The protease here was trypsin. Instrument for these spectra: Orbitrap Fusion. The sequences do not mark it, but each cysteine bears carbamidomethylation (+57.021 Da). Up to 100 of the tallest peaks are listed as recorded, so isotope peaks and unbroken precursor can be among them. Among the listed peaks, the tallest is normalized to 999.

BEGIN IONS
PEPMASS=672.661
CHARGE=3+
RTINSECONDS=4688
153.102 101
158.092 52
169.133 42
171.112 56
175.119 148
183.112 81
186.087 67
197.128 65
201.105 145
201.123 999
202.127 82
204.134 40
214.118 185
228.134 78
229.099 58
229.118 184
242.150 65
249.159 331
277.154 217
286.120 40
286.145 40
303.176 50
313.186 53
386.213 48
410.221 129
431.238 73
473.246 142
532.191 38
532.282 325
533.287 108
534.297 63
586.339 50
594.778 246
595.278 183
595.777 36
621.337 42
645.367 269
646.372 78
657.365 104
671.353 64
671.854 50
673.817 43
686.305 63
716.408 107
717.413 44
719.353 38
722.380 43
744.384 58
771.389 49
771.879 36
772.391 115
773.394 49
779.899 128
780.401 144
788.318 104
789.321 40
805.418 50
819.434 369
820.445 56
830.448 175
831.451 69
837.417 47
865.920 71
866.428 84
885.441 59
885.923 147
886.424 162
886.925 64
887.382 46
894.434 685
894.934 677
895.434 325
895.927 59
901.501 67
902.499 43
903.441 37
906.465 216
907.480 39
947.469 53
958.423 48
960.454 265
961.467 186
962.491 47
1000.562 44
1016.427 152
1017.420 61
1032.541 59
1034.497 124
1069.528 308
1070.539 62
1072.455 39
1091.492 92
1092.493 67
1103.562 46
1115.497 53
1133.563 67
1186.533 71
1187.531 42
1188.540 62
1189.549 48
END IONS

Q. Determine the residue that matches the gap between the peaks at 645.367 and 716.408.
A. Delta = 71.041; match: alanine (A) (residue mass 71.037).

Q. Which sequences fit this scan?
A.
#1 DLGGDASREDVANALTQQR, probability 0.99

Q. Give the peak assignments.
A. a2 = 201.123 | y17++ = 894.434 | y17++ isotope = 894.934 | y4 = 532.282 | y17++ 2nd isotope = 895.434 | y5 = 645.367 | b2 = 229.118 | y7 = 830.448 | y17-NH3++ isotope = 886.424 | b10 = 1016.427 | y1 = 175.119 | y17-NH3++ = 885.923 | y14++ isotope = 780.401 | y14++ = 779.899 | y4 isotope = 533.287 | y6 = 716.408 | y16++ isotope = 866.428 | a2 isotope = 202.127 | y5 isotope = 646.372 | internal LGG = 228.134 | y3 = 431.238 | y16++ = 865.920 | b12 = 1186.533 | y7 isotope = 831.451 | internal AN = 186.087 | y8 = 901.501 | y17-NH3++ 2nd isotope = 886.925 | b14++ = 686.305 | y17-H2O++ = 885.441 | y13++ = 744.384 | internal LG = 171.112 | b11 = 1115.497 | y1-NH3 = 158.092 | y2 = 303.176 | y14-NH3++ = 771.389 | y15++ = 837.417 | y6 isotope = 717.413 | y9 = 1000.562 | y8 isotope = 902.499 | b12 isotope = 1187.531 | b3 = 286.145
Likely also present: GVPMGMDAISPNR (2+), giving y3 = 386.213 | y4 = 473.246 | y6 = 657.365 | y7 = 772.391 | y8 = 903.441 | y9 = 960.454 | y10 = 1091.492